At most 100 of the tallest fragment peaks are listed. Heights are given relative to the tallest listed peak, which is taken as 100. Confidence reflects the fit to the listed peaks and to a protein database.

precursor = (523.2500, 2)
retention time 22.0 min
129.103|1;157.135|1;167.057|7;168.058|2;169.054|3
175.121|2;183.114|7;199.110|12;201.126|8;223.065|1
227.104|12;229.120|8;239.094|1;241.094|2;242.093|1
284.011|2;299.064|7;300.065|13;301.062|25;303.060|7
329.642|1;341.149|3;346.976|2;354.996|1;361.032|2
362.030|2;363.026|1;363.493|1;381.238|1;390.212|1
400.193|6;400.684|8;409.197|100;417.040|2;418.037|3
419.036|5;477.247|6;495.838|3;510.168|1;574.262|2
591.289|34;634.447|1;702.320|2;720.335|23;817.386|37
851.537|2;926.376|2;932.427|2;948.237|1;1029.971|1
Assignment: LDPENSTNR
P(correct): 90%
Modified residues: none | Molecular formula: C41H68N14O18 | Intensity explained: 69% | Protein: Protein ecdysoneless homolog (ECD, O95905) | Measured neutral mass: 1044.485 Da
Peaks accounted for: y7++ 409.197, y7+ 817.386, y5+ 591.289, y6+ 720.335, PE internal 227.104, PE-CO internal 199.110, a2+ 201.126, b2+ 229.120, y7-NH3++ 400.684, y7-H2O++ 400.193, y4+ 477.247, PEN internal 341.149, y5-NH3+ 574.262, y1+ 175.121, y6-H2O+ 702.320, y3+ 390.212

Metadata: The origin of the sample is Homo sapiens. Fragmented using HCD.